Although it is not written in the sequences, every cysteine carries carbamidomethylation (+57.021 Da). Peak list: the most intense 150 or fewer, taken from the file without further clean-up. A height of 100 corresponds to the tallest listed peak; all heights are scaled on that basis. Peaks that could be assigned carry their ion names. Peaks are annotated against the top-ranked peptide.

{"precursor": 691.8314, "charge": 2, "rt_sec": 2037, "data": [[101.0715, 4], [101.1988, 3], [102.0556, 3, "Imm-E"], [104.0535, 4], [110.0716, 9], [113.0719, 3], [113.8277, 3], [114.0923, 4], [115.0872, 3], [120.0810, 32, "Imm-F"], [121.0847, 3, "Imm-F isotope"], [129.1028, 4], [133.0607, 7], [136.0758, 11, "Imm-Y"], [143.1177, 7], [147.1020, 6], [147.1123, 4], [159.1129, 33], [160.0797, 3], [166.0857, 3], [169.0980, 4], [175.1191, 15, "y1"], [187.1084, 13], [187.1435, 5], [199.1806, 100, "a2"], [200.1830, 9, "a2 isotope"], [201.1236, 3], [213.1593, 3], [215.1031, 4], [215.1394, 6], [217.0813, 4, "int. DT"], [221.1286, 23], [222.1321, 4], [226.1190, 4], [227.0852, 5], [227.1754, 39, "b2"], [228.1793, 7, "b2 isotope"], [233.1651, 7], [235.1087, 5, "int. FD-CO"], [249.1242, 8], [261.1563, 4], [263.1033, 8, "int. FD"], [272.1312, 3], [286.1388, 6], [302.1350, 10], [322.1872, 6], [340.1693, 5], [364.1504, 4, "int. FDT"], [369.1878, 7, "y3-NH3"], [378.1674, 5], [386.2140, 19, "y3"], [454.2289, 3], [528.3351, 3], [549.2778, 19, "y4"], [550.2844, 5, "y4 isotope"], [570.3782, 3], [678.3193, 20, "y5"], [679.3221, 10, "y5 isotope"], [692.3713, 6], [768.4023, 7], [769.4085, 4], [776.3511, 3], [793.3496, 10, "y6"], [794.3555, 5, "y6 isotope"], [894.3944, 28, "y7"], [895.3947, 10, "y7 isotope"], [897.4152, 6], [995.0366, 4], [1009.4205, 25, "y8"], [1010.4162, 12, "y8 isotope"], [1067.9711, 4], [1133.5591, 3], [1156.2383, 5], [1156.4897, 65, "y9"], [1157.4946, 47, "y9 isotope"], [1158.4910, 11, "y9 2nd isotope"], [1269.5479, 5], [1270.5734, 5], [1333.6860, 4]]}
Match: IIFDTDEYPNR [0.99]
Modified residues: none; Chemical formula: C62H91N15O21; Monoisotopic mass: 1381.6514 Da; Precursor error: -2.3 ppm; Explained intensity: 65%; Backbone bonds with an ion: 8 of 10; Specificity: one end was not made by the enzyme; Residues whose order the peaks leave open: P9-N10

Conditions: The sample was digested using trypsin. MS/MS on Q Exactive HF, fragmentation by HCD.